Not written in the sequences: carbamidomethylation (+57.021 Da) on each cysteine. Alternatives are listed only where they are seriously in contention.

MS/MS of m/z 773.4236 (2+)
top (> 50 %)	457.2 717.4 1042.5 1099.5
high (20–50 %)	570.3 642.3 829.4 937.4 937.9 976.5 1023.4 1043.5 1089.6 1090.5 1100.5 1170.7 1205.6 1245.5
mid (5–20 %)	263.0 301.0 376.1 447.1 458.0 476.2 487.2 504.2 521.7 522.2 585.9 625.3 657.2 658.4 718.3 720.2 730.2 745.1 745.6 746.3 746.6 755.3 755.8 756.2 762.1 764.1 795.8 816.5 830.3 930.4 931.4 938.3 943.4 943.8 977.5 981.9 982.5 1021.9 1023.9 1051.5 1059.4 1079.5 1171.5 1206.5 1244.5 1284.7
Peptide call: VYLAGPEVFLPNAR (confidence 0.99)
Chemical formula: C73H112N18O19 | Error: -1.6 ppm | Intensity explained: 62% | Cleavages seen: 8 of 13 | Observed mass: 1544.833 Da
Interpreted peaks: {"1099.5": "y10", "1042.5": "y9", "457.2": "y4", "717.4": "y6", "642.3": "y12 2+", "1043.5": "y9 13C", "1089.6": "b10", "1170.7": "y11", "1100.5": "y10 13C", "570.3": "y5", "976.5": "b9", "829.4": "b8", "1090.5": "b10 13C", "504.2": "b5", "376.1": "b3", "718.3": "y6 13C", "476.2": "a5", "263.0": "b2", "585.9": "y11 2+", "730.2": "b7", "447.1": "b4", "458.0": "y4 13C", "977.5": "b9 13C", "816.5": "y7", "830.3": "b8 13C", "521.7": "y9 2+"}

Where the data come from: Derived from Rhizobium cf. leguminosarum. Sample details: material: whole cell lysate; treatment: sulfoquinovose. Cleaved with trypsin. Fragment spectra were generated by CID and measured on LTQ Orbitrap Elite. Fragment masses are of low resolution, good to about 0.5 m/z.